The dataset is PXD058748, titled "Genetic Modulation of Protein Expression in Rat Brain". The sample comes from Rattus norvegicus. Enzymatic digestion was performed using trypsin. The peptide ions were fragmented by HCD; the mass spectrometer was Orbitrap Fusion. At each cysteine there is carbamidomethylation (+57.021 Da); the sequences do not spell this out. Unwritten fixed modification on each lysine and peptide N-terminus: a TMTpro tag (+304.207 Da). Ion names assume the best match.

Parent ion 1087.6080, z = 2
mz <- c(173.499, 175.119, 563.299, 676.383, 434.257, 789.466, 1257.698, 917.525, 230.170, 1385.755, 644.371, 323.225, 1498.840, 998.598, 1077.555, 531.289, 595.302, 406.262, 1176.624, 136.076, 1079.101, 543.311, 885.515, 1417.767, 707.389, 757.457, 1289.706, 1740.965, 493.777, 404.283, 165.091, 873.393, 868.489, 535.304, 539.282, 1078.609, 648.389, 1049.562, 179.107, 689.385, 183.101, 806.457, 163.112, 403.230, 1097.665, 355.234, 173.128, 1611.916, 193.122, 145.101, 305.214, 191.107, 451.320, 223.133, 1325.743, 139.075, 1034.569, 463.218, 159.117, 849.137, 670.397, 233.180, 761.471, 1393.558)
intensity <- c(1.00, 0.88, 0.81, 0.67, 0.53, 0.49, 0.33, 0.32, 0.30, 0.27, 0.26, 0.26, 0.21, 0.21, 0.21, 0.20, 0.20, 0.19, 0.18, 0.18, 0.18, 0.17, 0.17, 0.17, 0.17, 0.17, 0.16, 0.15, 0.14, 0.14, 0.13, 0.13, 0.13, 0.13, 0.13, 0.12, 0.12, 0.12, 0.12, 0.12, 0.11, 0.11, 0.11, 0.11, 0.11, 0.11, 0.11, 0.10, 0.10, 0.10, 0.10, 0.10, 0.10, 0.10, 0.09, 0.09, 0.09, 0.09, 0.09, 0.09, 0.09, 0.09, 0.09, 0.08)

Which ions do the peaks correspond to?
175.12 y1 +R, 403.23 y3 +LD, 531.29 y4 +Q, 644.37 y5 +I, 757.46 y6 +L, 885.52 y7 +Q, 998.60 y8 +L, 1097.67 y9 +V, 1257.70 y10 +C, 1385.76 y11 +Q, 1498.84 y12 +L, 1611.92 y13 +L, 1740.97 y14 +E, 434.26 b1 +E, 563.30 b2 +E, 676.38 b3 +L, 789.47 b4 +L, 917.53 b5 +Q, 1077.56 b6 +C, 1176.62 b7 +V, 1289.71 b8 +L, 1417.77 b9 +Q, 868.49 y7-NH3, 406.26 a1, 535.30 a2, 648.39 a3, 761.47 a4, 1049.56 a6, 1078.61 parent-H2O++, 1079.10 parent-NH3++, 355.23 LLQ internal, 305.21 intact tag

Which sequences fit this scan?
EELLQCVLQLIQLDR
Reliability: 0.99

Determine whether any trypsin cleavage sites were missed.
None were missed.

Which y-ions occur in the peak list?
y1, y3, y4, y5, y6, y7, y8, y9, y10, y11, y12, y13 and y14.

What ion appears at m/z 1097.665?
You are looking at y9 at m/z 1097.665, which corresponds to the last 9 residues (VLQLIQLDR), charge 1+.